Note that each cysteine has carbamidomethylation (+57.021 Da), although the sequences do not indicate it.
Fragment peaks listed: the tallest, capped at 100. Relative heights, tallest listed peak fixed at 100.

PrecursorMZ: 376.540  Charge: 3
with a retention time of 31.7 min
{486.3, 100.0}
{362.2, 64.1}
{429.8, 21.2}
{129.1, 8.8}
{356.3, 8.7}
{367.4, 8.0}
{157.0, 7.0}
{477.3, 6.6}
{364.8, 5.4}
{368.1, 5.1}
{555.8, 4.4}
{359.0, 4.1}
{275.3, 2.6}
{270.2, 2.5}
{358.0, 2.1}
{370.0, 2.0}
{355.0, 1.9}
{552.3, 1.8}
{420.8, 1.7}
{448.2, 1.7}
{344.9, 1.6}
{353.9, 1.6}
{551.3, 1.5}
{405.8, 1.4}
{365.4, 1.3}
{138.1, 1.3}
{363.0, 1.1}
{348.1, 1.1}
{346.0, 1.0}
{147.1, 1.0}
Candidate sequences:
- [Carbamyl]-ILTHTEDKK (0.85)
Modified residues: carbamylation on the N-terminus | Elemental formula: C48H82N14O17 | Intensity explained: 55% | From protein: ATP-dependent Clp protease proteolytic subunit (clpP, P80244) | Protein positions: 189-197 | Precursor neutral mass: 1126.598 Da | Residues whose order the peaks leave open: T3-D7
What each peak is:
486.3  y8²⁺
429.8  y7²⁺
129.1  a1 or y1-H2O
157.0  b1
477.3  y8-H2O²⁺
275.3  y2
270.2  b2

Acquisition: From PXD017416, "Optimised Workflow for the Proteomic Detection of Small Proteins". The sample was sourced from Bacillus subtilis subsp. subtilis str. 168. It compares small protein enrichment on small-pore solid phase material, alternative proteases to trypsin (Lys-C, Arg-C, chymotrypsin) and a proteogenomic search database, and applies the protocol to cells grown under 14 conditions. Conditions of this sample: strain: 168 trp+; material: cells; extract: Lys-C digest; method: LTQ Orbitrap Elite, CID. Digestion protease: trypsin. For these spectra the fragmentation method was CID. MS2 resolution: low (0.5 m/z tolerance).